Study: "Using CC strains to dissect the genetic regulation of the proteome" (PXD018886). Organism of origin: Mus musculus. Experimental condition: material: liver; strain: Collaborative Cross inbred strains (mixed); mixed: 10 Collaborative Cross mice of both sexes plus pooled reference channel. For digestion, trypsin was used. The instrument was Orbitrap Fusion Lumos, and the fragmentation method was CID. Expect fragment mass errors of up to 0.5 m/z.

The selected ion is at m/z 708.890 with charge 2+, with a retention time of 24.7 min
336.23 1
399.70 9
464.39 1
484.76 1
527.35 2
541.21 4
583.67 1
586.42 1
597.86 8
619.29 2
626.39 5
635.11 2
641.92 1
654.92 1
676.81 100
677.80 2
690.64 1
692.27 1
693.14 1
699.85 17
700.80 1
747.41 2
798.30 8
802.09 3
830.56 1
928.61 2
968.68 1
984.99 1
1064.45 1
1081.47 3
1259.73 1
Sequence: [TMT6plex]-AERPDGLILGM[Oxidation] - high
PTMs: a TMT 6/10/11-plex tag on the N-terminus and oxidation on M11 | Theoretical neutral mass: 1415.7645 Da | Explained intensity: 30% | Backbone bonds with an ion: 4 of 10 | Source protein: Carbamoyl-phosphate synthase [ammonia], mitochondrial (Cps1, Q8C196) | Position in protein: 498-508 | Species: Mus musculus | Cleavage: one end was not made by the enzyme | Order not shown by the fragments: A1-D5, G6-I8
Fragment matches:
336.23 1 n/a
399.70 9 b5^2+
464.39 1 n/a
484.76 1 n/a
527.35 2 n/a
541.21 4 b8^2+
583.67 1 n/a
586.42 1 n/a
597.86 8 b9^2+
619.29 2 y6
626.39 5 b10^2+
635.11 2 n/a
641.92 1 n/a
654.92 1 n/a
676.81 100 n/a
677.80 2 n/a
690.64 1 n/a
692.27 1 n/a
693.14 1 n/a
699.85 17 prec-H2O^2+
700.80 1 n/a
747.41 2 n/a
798.30 8 b5
802.09 3 n/a
830.56 1 n/a
928.61 2 n/a
968.68 1 n/a
984.99 1 n/a
1064.45 1 n/a
1081.47 3 b8
1259.73 1 n/a